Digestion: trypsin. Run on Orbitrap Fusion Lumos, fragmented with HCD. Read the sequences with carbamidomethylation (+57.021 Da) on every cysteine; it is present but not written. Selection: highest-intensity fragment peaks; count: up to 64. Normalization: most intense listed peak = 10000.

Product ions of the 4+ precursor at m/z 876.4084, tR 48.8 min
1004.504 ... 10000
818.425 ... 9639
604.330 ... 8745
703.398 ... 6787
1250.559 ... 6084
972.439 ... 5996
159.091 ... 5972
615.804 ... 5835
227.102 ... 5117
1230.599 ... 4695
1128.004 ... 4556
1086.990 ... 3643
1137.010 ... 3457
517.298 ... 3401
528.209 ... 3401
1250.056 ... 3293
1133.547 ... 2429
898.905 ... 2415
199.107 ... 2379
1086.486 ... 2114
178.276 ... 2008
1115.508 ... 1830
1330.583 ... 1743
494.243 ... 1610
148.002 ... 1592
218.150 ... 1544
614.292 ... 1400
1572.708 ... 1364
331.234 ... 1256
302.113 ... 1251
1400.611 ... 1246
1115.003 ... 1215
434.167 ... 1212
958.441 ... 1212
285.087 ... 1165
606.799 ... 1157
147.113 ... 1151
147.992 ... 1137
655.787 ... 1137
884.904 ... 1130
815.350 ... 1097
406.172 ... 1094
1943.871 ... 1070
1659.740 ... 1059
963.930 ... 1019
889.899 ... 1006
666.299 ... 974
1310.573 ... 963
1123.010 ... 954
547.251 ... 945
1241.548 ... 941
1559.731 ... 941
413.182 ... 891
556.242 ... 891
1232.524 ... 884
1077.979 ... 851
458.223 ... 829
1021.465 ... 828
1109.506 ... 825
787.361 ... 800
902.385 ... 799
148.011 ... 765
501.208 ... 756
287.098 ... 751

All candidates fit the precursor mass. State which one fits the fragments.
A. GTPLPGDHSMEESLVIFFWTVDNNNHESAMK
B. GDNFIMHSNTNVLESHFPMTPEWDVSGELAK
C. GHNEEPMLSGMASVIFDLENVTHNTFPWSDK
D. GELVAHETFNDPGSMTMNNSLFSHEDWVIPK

Answer: B
Matches (b and y ions) = 2 for A, 27 for B, 2 for C and 1 for D.

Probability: 90%
Also possible: GDNFIMHSNTNVIESHFPMTPEWDVSGELAK [10%]
Marked peaks (first sequence): 147.113 = y1; 159.091 = immonium W; 199.107 = TP internal; 218.150 = y2; 227.102 = PE internal; 287.098 = b3; 302.113 = WD internal; 331.234 = y3; 406.172 = a4; 413.182 = PEW internal; 434.167 = b4; 494.243 = y9-NH3^2+; 501.208 = ESHF internal; 517.298 = y5; 528.209 = PEWD internal; 547.251 = b5; 556.242 = PMTPE internal; 604.330 = y6; 606.799 = y11-H2O^2+; 615.804 = y11^2+; 703.398 = y7; 815.350 = b7; 818.425 = y8; 889.899 = b16-H2O^2+; 898.905 = b16^2+; 902.385 = b8; 963.930 = b17-NH3^2+; 972.439 = b17^2+; 1004.504 = y9; 1021.465 = y18-H2O^2+; 1077.979 = b19-NH3^2+; 1086.486 = b19^2+; 1086.990 = b19^2+ 13C; 1128.004 = b20-H2O^2+; 1133.547 = y10; 1137.010 = b20^2+; 1230.599 = y11; 1241.548 = b22-NH3^2+; 1250.056 = b22^2+; 1250.559 = b22^2+ 13C; 1330.583 = b12; 1400.611 = b24^2+; 1559.731 = y14; 1572.708 = b14; 1659.740 = b15; 1943.871 = b17